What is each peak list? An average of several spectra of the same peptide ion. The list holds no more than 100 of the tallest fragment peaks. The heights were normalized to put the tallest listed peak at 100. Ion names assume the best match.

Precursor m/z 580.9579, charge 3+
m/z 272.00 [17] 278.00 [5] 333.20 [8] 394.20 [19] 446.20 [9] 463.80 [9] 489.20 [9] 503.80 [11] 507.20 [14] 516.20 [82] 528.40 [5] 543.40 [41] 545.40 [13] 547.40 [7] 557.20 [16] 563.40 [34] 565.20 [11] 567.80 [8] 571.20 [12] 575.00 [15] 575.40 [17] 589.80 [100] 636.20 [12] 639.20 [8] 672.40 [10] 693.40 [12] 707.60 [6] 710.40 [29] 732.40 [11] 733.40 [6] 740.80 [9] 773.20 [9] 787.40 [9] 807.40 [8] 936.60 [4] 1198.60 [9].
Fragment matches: 333.20 [y(3) +ASR], 543.40 [y(5) +PL], 672.40 [y(6) +E], 787.40 [y(7) +D], 394.20 [y(7) 2+], 516.20 [y(9) 2+ +PF], 589.80 [y(10) 2+ +F], 732.40 [y(13) 2+ +SVV], 278.00 [b(2) +NY], 563.40 [b(5) +SVV], 710.40 [b(6) +F], 807.40 [b(7) +P], 1198.60 [b(10) +FDE], 740.80 [b(13) 2+ +PLA], 545.40 [b(5)-H2O], 693.40 [b(6)-NH3], 936.60 [b(8)-H2O], 446.20 [b(4)-H2O or y(4)], 639.20 [y(11) 2+ or b(11)-H2O 2+], 575.00 [precursor-H2O 3+]
Top candidate: NYSVVFPFDEPLASR
Estimated confidence: 99%
Also possible: none found
PTMs: none
Share of listed intensity explained: 72%
Bond coverage: 9 of 14
Order taken from the database: N1-Y2, S3-V5, P11-L12, S14-R15

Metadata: Sample origin: Danio rerio. The method of fragmentation was CID. Fragments were measured at unit resolution, so match them within 0.5 m/z.